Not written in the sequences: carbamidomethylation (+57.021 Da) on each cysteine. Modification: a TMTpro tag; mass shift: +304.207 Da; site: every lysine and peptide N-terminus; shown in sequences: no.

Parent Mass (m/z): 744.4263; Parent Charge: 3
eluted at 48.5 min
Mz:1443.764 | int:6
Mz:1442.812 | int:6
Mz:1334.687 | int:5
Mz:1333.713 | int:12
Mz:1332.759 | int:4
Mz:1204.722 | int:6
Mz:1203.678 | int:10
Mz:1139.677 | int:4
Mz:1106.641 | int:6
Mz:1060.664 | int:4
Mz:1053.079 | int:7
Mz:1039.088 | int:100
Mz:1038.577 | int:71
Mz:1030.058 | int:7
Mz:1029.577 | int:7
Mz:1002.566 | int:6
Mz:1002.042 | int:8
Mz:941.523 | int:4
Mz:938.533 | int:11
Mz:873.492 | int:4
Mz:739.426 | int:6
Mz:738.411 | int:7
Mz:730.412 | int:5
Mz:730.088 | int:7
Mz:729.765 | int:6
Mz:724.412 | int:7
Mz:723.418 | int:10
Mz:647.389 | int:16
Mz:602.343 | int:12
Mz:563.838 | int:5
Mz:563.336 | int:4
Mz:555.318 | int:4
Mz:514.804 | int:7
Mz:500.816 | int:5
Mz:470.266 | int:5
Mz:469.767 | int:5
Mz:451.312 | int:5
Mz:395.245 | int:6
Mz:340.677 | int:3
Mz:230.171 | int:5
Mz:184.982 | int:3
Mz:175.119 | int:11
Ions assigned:
175.119 → y1
395.245 → b4^2+
469.767 → y9^2+
470.266 → y9^2+ isotope
514.804 → b7^2+
563.336 → b8^2+
563.838 → b8^2+ isotope
602.343 → y12^2+
647.389 → b10^2+
724.412 → b12^2+
938.533 → y9
1106.641 → y11
1203.678 → y12
1204.722 → b9-H2O
1442.812 → y15
Rank 1: LQSRPAAPPAPGPGQLTLR [probable, 90%]
Formula: C93[13C]7H168N28[15N]2O27; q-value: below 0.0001; Taxon: Homo sapiens; Observed mass: 2230.257 Da; Order taken from the database: L1-R4, P5-A7, P9-A10, P11-G12, P13-L18

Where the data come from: Organisms in this study: Homo sapiens and Bos taurus. Enzyme used for proteolysis: trypsin. The mass spectrometer used was Orbitrap Ascend, with HCD as the fragmentation method.